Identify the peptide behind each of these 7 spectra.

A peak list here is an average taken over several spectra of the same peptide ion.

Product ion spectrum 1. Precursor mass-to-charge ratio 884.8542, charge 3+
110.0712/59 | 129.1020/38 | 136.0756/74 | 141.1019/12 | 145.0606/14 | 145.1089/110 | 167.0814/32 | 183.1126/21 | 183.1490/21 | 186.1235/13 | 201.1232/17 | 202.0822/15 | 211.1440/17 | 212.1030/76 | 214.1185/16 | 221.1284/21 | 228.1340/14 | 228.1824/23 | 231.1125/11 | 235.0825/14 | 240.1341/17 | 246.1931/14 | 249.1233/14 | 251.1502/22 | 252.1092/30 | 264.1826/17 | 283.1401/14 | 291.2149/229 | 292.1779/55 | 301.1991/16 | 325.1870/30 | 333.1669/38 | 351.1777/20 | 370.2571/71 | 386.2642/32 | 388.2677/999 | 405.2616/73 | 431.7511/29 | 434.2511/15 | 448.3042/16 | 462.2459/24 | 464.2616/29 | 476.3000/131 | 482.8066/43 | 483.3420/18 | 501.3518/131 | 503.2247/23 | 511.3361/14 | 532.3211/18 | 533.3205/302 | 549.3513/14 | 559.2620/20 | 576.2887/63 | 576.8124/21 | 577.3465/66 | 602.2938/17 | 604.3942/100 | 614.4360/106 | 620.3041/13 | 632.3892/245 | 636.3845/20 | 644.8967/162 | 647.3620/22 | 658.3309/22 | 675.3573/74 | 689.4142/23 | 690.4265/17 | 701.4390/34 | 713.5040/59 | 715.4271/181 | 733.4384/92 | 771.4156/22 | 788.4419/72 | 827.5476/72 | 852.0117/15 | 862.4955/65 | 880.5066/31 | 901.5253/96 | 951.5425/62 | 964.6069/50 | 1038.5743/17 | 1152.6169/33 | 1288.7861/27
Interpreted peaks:
110.07 → imm. H
145.06 → internal SG
145.11 → whole tag
183.11 → internal VT-H2O
183.15 → internal LP-CO
186.12 → y2-NH3++
201.12 → internal VT
202.08 → internal SGG
211.14 → internal LP
212.10 → internal PN
214.12 → internal NV
221.13 → internal TF-CO
228.13 → internal NI
231.11 → internal TF-H2O
249.12 → internal TF
251.15 → internal IH
252.11 → internal HN
264.18 → a1
291.21 → y1
292.18 → b1
325.19 → internal LPN
351.18 → internal HNV
370.26 → y2-H2O
388.27 → y2
405.26 → b2
448.30 → a3
462.25 → internal PNIH
464.26 → internal IHNV
476.30 → b3
482.81 → y7++
483.34 → y3-H2O
501.35 → y3
533.32 → b4
576.29 → internal PNIHN
604.39 → a5
614.44 → y4
632.39 → b5
636.38 → y10-NH3++
644.90 → y10++
675.36 → internal PNIHNV
701.44 → y11++
713.50 → y5
715.43 → b6-H2O
733.44 → b6
827.55 → y6
862.50 → b7-H2O
880.51 → b7
951.54 → b8
964.61 → y7
1038.57 → b9
1152.62 → b11
1288.79 → y10
Sequences that fit:
  [iTRAQ4plex]-FLAGVTFASGGVLPNIHNVLLPK[iTRAQ4plex] | very strong
Intensity explained: 83%

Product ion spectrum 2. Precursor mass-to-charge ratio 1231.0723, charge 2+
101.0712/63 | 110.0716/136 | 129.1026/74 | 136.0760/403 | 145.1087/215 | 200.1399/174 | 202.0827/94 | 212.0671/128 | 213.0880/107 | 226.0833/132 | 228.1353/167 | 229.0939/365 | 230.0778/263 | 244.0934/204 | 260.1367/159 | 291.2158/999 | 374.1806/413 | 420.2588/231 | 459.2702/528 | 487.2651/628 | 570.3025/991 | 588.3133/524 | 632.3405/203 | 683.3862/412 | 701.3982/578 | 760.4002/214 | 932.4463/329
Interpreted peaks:
101.07 → imm. Q
145.11 → whole tag
200.14 → internal NL-CO
228.14 → internal NL
244.09 → internal DQ
260.14 → b1
291.22 → y1
374.18 → b2
420.26 → y2
459.27 → a3
487.27 → b3
570.30 → b4-H2O
588.31 → b4
632.34 → y4-H3PO4
683.39 → b5-H2O
701.40 → b5
760.40 → y5-H3PO4
932.45 → y7-H3PO4
Sequences that fit:
  [iTRAQ4plex]-DNLTLWTSDLQGDQT[Phospho]EEK[iTRAQ4plex] | very strong
Intensity explained: 81%
Organism: Plasmodium falciparum

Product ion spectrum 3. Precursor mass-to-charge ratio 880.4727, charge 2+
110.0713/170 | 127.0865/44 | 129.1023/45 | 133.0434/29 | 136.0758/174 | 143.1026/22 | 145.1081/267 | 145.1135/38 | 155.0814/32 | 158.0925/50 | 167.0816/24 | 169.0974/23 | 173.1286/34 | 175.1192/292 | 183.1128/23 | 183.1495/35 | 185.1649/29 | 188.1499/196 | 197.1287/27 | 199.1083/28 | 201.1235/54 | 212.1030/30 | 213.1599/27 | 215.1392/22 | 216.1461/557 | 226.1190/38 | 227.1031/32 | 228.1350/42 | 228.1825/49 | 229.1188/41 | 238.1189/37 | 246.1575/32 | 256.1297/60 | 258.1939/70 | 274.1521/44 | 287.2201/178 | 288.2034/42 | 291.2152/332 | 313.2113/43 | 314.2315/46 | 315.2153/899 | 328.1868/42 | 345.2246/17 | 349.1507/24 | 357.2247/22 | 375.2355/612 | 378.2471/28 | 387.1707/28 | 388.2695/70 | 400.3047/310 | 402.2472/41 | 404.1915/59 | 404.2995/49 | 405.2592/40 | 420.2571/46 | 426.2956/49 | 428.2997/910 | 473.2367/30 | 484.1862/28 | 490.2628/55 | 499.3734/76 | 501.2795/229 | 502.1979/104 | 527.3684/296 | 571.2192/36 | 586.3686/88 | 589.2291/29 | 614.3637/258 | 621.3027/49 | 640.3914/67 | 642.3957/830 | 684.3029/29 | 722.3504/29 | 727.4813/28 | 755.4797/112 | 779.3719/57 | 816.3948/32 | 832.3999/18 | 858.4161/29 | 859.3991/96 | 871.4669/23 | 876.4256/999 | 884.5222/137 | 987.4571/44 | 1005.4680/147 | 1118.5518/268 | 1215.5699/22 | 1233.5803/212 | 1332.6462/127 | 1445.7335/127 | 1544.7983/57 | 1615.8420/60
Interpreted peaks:
127.09 → internal PG-CO
145.11 → whole tag
155.08 → internal PG
158.09 → y1-NH3
173.13 → internal SI-CO
175.12 → y1
183.11 → internal SI-H2O
185.16 → internal VL-CO
188.15 → a1
199.11 → internal EP-CO
201.12 → internal SI
213.16 → internal VL
216.15 → b1
227.10 → internal EP
229.12 → internal DL
238.12 → internal PGT-H2O
256.13 → internal PGT
287.22 → a2
288.20 → y2
315.22 → b2
328.19 → internal LVD
357.22 → y3-H2O
375.24 → y3
387.17 → internal PGTM
400.30 → a3
428.30 → b3
473.24 → y4-NH3
490.26 → y4
499.37 → a4
502.20 → internal PGTMD
527.37 → b4
589.23 → internal PGTMDS
621.30 → y5
642.40 → b5
722.35 → y6
727.48 → a6
755.48 → b6
779.37 → y7
858.42 → y8-H2O
859.40 → y8-NH3
871.47 → parent-H2O++
876.43 → y8
884.52 → b7
987.46 → y9-H2O
1005.47 → y9
1118.55 → y10
1215.57 → y11-H2O
1233.58 → y11
1332.65 → y12
1445.73 → y13
1544.80 → y14
Sequences that fit:
  [iTRAQ4plex]-AVLVDLEPGTMDSIR | very strong
Intensity explained: 77%

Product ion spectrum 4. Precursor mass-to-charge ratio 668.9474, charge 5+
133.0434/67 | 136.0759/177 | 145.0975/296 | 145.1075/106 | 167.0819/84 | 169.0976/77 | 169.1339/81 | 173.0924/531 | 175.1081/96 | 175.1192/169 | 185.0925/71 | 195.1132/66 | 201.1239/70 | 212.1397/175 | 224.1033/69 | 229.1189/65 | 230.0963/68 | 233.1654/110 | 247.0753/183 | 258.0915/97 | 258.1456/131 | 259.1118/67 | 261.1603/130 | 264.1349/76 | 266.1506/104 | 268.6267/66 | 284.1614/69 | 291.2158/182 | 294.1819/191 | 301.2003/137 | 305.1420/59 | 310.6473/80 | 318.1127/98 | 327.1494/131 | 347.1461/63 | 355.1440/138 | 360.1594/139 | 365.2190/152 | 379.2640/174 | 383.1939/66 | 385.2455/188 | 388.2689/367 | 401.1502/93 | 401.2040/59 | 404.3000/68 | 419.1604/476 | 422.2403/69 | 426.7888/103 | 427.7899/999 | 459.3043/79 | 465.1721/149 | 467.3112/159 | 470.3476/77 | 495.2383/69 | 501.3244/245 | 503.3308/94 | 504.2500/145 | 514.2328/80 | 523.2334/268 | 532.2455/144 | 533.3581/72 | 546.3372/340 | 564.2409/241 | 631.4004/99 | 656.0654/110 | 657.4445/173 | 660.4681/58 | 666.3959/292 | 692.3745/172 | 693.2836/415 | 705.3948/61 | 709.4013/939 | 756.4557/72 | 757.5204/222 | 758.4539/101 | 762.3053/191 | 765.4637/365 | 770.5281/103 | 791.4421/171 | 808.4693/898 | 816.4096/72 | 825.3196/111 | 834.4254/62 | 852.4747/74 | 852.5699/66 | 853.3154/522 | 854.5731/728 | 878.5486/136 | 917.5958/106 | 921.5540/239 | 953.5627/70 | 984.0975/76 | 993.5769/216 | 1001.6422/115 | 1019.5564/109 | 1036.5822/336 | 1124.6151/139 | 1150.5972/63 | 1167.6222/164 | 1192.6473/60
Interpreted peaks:
133.04 → imm. C(cam)
145.11 → whole tag
266.15 → internal PAP
284.16 → internal PSV
291.22 → y1
294.18 → internal PPV
305.14 → b1
355.14 → internal C[Carbamidomethyl]PP
365.22 → internal APPV
379.26 → y4++
388.27 → y2
422.24 → internal PPVAG
427.79 → y5++
465.17 → b2
467.31 → internal PPK[iTRAQ4plex]
501.32 → y6++
523.23 → internal PPC[Carbamidomethyl]PA
564.24 → b3
631.40 → y8++
656.07 → y16+++
660.47 → y3
693.28 → b4
757.52 → y4
825.32 → a5
853.32 → b5
854.57 → y5
1001.64 → y6
Sequences that fit:
  [iTRAQ4plex]-C[Carbamidomethyl]C[Carbamidomethyl]VEC[Carbamidomethyl]PPC[Carbamidomethyl]PAPPVAGPSVFLFPPK[iTRAQ4plex]PK[iTRAQ4plex] | very strong
Intensity explained: 35%

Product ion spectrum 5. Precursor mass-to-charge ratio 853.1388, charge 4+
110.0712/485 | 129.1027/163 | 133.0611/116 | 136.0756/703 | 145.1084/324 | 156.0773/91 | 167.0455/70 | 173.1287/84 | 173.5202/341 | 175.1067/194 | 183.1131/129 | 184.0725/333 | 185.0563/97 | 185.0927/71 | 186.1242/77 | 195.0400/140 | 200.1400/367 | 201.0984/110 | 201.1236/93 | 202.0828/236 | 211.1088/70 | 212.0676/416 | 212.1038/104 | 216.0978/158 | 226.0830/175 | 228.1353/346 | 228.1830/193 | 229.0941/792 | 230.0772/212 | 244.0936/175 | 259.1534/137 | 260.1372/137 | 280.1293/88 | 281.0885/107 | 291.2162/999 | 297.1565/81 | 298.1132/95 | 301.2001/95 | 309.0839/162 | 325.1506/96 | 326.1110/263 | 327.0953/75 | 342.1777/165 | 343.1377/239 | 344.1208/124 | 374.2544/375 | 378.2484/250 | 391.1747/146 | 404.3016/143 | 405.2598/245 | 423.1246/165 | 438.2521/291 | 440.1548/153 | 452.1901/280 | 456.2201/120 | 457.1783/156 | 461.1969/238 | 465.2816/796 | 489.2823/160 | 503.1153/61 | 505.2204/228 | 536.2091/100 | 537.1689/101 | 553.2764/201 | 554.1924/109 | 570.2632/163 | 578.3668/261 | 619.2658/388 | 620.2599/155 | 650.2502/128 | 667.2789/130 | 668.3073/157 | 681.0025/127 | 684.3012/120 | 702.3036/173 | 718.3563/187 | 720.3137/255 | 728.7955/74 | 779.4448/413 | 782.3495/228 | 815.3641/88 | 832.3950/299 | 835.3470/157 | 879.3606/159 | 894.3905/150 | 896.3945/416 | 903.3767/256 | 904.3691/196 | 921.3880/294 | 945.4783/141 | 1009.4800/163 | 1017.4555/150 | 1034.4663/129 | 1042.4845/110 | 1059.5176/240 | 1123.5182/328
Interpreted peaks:
145.11 → whole tag
260.14 → b1
291.22 → y1
342.18 → internal LNN
343.14 → internal NNN
344.12 → internal NND
374.25 → y2-CH4SO
391.17 → b2
438.25 → y2
456.22 → internal LNNN
457.18 → internal NNNN
489.28 → y3-CH4SO
505.22 → b3
553.28 → y3
619.27 → b4
620.26 → b4 isotope
668.31 → y4
702.30 → b5-H2O
718.36 → y5-CH4SO
720.31 → b5
782.35 → y5
832.40 → y6-CH4SO
879.36 → y6-NH3
896.39 → y6
903.38 → b7-H2O
904.37 → b7-NH3
921.39 → b7
945.48 → y7-CH4SO
1009.48 → y7
1034.47 → b8
1059.52 → y8-CH4SO
1123.52 → y8
Sequences that fit:
  [iTRAQ4plex]-DMNNTNSLNNNNINNNNNININNDDM[Oxidation]K[iTRAQ4plex] | very strong
Intensity explained: 39%

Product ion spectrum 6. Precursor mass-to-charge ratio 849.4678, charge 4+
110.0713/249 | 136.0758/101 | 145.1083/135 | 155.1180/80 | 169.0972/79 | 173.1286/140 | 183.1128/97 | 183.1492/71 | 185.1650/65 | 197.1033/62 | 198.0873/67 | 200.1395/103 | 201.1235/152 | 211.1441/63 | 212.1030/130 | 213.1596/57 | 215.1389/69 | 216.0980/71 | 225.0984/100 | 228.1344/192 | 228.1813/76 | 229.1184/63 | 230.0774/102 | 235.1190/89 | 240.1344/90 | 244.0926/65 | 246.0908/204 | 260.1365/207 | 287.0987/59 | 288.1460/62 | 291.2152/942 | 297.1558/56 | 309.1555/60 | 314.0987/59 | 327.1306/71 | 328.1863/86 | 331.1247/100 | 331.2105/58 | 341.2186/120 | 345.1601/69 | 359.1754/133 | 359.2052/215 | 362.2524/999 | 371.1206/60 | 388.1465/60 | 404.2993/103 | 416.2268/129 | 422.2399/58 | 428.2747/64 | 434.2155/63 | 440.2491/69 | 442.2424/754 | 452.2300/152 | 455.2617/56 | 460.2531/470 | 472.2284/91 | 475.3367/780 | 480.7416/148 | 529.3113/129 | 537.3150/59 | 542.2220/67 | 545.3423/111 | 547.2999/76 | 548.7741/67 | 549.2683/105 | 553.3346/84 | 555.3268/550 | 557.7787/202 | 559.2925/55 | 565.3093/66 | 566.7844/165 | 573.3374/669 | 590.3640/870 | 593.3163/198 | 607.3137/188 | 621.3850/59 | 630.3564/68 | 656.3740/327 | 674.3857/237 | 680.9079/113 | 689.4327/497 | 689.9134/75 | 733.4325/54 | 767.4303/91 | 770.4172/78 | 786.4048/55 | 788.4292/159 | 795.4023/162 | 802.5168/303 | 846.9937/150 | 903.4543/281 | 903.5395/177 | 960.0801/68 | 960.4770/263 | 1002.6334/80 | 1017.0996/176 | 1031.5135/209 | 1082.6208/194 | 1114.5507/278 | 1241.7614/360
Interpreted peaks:
110.07 → imm. H
145.11 → whole tag
169.10 → internal PA
173.13 → internal VT-CO
183.11 → internal VT-H2O
185.17 → internal LV-CO
197.10 → internal SH-CO
198.09 → internal TN-H2O
200.14 → internal NL-CO
201.12 → internal VT
213.16 → internal LV
215.14 → internal TI
216.10 → internal TN
225.10 → internal SH
228.13 → internal NL
229.12 → internal DI
230.08 → internal ND
235.12 → internal HP
240.13 → internal PAA
244.09 → internal DGA
246.09 → internal MN
260.14 → b1
287.10 → internal NDG
291.22 → y1
328.19 → internal LVD
331.12 → internal TND
331.21 → a2
341.22 → internal NLL
345.16 → internal VMN
359.18 → internal MNL
359.21 → b2
362.25 → y2
388.15 → internal TNDG
440.25 → internal PAASI
442.24 → b3-H2O
452.23 → internal NISH
455.26 → internal NLLN
460.25 → b3
475.34 → y3
545.34 → a4
553.33 → internal PAASIL
555.33 → b4-H2O
573.34 → b4
590.36 → y4
621.39 → y11++
656.37 → b5-H2O
674.39 → b5
680.91 → y12-H2O++
689.43 → y5
689.91 → y12++
733.43 → y13++
770.42 → b6-H2O
788.43 → b6
802.52 → y6
846.99 → y15++
903.45 → b7
903.54 → y16++
960.08 → y17++
960.48 → b8
1002.63 → y8
1017.10 → y18++
1031.51 → b9
1082.62 → y19++
1114.55 → b10-H2O
1241.76 → y11
Sequences that fit:
  [iTRAQ4plex]-DVTITNDGATVMNLLNISHPAASILVDIAK[iTRAQ4plex] | very strong
Intensity explained: 81%
Organism: Plasmodium falciparum

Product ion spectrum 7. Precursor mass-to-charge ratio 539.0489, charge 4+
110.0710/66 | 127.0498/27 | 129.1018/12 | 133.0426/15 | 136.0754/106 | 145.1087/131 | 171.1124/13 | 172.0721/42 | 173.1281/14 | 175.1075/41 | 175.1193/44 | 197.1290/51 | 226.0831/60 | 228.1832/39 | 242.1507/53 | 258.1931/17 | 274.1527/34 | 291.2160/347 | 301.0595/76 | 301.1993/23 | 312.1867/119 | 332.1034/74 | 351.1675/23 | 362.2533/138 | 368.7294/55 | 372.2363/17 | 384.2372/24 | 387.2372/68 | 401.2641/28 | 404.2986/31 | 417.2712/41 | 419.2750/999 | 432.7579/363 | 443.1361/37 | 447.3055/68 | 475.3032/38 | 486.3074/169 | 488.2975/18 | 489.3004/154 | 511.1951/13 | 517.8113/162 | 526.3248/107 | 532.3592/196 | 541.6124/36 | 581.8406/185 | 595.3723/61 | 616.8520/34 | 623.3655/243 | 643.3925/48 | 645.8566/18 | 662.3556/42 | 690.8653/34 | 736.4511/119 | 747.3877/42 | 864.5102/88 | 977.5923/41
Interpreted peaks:
110.07 → imm. H
133.04 → imm. C(cam)
145.11 → whole tag
171.11 → internal IG
172.07 → internal GN
242.15 → internal IQ
274.15 → b1
291.22 → y1
312.19 → b4++
332.10 → internal C[Carbamidomethyl]GN
362.25 → y2
368.73 → b5++
387.24 → b2
401.26 → y3-H2O
419.28 → y3
432.76 → b6++
486.31 → b3
489.30 → b7++
517.81 → b8++
532.36 → y4
581.84 → b9++
595.37 → a4
623.37 → b4
643.39 → y5-NH3
736.45 → b5
747.39 → b12++
864.51 → b6
977.59 → b7
Sequences that fit:
  [iTRAQ4plex]-EIVHIQIGQC[Carbamidomethyl]GNQIGAK[iTRAQ4plex] | very strong
Intensity explained: 79%

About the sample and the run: Sample source (organism): Plasmodium falciparum. Fragmentation mode: HCD.